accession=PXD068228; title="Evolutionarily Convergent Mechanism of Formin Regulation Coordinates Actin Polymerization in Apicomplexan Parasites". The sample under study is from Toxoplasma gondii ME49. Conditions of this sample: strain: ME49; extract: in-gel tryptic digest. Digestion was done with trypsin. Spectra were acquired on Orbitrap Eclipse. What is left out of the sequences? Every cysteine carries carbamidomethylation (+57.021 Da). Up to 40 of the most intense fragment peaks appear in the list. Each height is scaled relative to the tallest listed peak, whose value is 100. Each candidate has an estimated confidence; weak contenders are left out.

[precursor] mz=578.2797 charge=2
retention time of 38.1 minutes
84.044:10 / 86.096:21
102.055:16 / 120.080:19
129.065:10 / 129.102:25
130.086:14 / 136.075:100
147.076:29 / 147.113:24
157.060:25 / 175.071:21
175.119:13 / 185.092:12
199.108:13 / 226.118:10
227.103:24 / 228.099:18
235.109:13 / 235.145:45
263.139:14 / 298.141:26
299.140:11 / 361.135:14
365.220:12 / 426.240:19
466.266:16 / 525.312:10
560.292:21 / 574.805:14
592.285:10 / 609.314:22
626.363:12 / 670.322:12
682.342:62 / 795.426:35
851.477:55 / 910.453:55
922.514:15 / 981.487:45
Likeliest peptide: SSADLSETFAK
Assignment confidence: secure, 99%
Molecular formula: C49H78N12O20; Theoretical neutral mass: 1154.5455 Da; Precursor error: -0.6 ppm; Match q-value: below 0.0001; Organism: Toxoplasma gondii; Residues the ladder does not order: S6-E7, F9-A10
Peak identities: 147.113 y_1 | 365.220 y_3 | 466.266 y_4 | 682.342 y_6 | 795.426 y_7 | 910.453 y_8 | 981.487 y_9 | 175.071 b_2 | 361.135 b_4 | 129.102 y_1-H2O | 130.086 y_1-NH3 | 157.060 b_2-H2O | 228.099 b_3-H2O | 147.076 a_2 | 84.044 imm. E-H2O | 86.096 imm. L/I | 102.055 imm. E | 120.080 imm. F
Looks chimeric with: VYYASPEAPQTAGHLK, 3+, precursor 577.96. Ions: 263.139 b_2 | 525.312 y_5 | 626.363 y_6 | 851.477 y_8 | 922.514 y_9